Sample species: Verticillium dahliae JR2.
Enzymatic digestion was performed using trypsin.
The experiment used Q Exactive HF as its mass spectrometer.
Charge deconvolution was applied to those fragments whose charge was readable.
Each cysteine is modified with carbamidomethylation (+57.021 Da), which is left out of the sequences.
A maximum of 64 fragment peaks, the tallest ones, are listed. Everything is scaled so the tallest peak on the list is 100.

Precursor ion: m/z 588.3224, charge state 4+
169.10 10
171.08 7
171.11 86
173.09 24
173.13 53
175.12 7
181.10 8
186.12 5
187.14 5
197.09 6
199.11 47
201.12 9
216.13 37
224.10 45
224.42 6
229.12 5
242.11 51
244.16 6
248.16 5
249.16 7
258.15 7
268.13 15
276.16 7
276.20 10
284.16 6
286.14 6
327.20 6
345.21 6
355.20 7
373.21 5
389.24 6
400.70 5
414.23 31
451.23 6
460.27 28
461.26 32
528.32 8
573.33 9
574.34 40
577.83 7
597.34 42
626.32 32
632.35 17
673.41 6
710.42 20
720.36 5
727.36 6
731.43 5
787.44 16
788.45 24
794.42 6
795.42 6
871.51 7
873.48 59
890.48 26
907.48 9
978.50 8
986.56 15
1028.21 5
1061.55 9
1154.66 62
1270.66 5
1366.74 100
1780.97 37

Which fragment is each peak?
y2 +EK (276.16); y3 +L (389.24); y5 +HA (597.34); y6 +L (710.42); y7 +Y (873.48); y8 +I (986.56); y10 +PA (1154.66); y10(2+) (577.83); y12 +PD (1366.74); y16(2+) (890.48); b2 +AT (173.09); b4 +SL (373.21); y2-18 (258.15); b3-18 (242.11); b4-18 (355.20); a4 (345.21); int(PTS-18) (268.13); int(PTS) (286.14); int(HALE) (451.23); int(PTSKPD) (626.32)

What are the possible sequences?
ATSLPTPTSKPDPAIYLHALEK [0.99]

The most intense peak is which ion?
m/z 1366.74 is y12: the last 12 residues (PDPAIYLHALEK), charge 1+.

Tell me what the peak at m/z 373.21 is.
That peak, m/z 373.21, is b4: the first 4 residues (ATSL), charge 1+.